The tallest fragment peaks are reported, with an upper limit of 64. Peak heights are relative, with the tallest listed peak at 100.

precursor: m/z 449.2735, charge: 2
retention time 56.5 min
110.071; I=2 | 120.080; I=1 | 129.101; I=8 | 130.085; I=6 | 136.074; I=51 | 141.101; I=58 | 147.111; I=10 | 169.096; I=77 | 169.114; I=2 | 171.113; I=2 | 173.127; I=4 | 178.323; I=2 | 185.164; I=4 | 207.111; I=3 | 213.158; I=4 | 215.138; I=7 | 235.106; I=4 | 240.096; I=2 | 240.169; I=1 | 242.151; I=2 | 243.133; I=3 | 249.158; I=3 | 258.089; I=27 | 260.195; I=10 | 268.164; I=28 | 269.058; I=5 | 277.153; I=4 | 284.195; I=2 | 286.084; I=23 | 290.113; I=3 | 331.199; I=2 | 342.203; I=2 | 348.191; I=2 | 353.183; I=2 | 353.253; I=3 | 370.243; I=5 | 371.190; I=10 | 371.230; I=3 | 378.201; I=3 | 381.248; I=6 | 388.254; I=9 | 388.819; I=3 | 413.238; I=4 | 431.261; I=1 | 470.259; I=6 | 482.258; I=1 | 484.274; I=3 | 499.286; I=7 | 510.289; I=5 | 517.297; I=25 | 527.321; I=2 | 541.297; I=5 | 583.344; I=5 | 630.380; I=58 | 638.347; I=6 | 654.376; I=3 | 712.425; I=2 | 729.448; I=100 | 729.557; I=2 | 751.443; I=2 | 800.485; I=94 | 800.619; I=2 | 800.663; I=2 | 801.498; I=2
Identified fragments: 147.11 [y_1 +K], 260.20 [y_2 +L], 388.25 [y_3 +Q], 517.30 [y_4 +E], 630.38 [y_5 +I], 729.45 [y_6 +V], 800.49 [y_7 +A], 169.10 [b_2 +PA], 268.16 [b_3 +V], 381.25 [b_4 +I], 510.29 [b_5 +E], 638.35 [b_6 +Q], 129.10 [y_1-H2O], 130.09 [y_1-NH3], 370.24 [y_3-H2O], 371.23 [y_3-NH3], 499.29 [y_4-H2O], 712.43 [y_6-NH3], 141.10 [a_2], 240.17 [a_3], 353.25 [a_4], 171.11 [internal-AV], 185.16 [internal-VI-CO], 213.16 [internal-VI], 215.14 [internal-IE-CO], 242.15 [internal-QL], 243.13 [internal-IE], 284.20 [internal-AVI], 342.20 [internal-VIE], 353.18 [internal-IEQ-H2O], 371.19 [internal-IEQ], 413.24 [internal-AVIE], 470.26 [internal-VIEQ], 484.27 [internal-IEQL]
Best hit: PAVIEQLK (prob. 0.99)
Mods: none; Elemental formula: C41H72N10O12; Monoisotopic mass: 896.5331 Da; Mass error: -0.7 ppm; Backbone bonds with an ion: 7 of 7; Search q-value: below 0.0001; Measured neutral mass: 896.532 Da; Stretches of unproven order: none

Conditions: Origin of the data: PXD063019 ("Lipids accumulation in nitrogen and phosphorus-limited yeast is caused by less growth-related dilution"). Organisms in this study: Yarrowia lipolytica and Rhodotorula toruloides. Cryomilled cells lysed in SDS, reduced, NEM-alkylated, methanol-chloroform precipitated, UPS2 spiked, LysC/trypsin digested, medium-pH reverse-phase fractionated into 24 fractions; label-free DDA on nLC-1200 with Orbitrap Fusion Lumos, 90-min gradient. Sample details: strain: IFO0880; material: cells; method: label-free data-dependent acquisition, Orbitrap Fusion Lumos. Proteins were digested with trypsin. Tandem mass spectra were obtained by HCD.